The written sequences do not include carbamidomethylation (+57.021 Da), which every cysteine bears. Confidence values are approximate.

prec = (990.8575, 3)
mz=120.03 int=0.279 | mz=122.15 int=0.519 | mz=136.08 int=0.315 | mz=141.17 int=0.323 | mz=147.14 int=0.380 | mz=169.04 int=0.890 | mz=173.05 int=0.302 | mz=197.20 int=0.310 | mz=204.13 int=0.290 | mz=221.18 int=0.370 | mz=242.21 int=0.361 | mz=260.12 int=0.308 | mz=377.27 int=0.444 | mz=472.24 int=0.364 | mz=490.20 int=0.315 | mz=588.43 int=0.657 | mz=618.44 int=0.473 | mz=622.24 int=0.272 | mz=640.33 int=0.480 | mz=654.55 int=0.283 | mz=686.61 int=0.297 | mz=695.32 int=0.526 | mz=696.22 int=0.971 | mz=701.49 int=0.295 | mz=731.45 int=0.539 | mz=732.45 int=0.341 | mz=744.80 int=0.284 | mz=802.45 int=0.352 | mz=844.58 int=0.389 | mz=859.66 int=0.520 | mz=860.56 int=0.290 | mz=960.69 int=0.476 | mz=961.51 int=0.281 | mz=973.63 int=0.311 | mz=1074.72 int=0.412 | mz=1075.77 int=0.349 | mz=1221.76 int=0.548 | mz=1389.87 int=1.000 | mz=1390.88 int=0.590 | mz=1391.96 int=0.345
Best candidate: TFQLQLLS[Phospho]PSSSIVPAFNTGTITQVIK (confidence 55%) / TFQLQLLSPS[Phospho]SSIVPAFNTGTITQVIK (confidence 15%) / TFQLQLLSPSS[Phospho]SIVPAFNTGTITQVIK (confidence 15%) / TFQLQLLSPSSS[Phospho]IVPAFNTGTITQVIK (confidence 10%)
Protein match: AP-1 complex subunit gamma-1 (AP1G1, O43747)
Protein positions: 757-783
Neutral mass: 2969.551 Da
Ion assignments for the leading candidate: 120.03 [imm F] | 147.14 [y1] | 221.18 [a2] | 242.21 [y2-H2O] | 260.12 [y2] | 377.27 [b3] | 490.20 [b4] | 588.43 [y5] | 618.44 [b5] | 686.61 [y13-H2O(2+)] | 695.32 [y13(2+)] | 701.49 [y6] | 731.45 [b6] | 744.80 [y14(2+)] | 802.45 [y7] | 844.58 [b7] | 859.66 [y8] | 860.56 [y8 13C] | 960.69 [y9] | 961.51 [y9 13C] | 1074.72 [y10] | 1075.77 [y10 13C] | 1221.76 [y11] | 1389.87 [y13] | 1390.88 [y13 13C]

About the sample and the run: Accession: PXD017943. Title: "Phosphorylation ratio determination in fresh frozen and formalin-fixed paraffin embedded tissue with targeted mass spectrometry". In terms of species, the sample is from Homo sapiens. MS/MS acquired on Orbitrap Fusion Lumos. The fragment scans are low resolution (about ±0.5 m/z).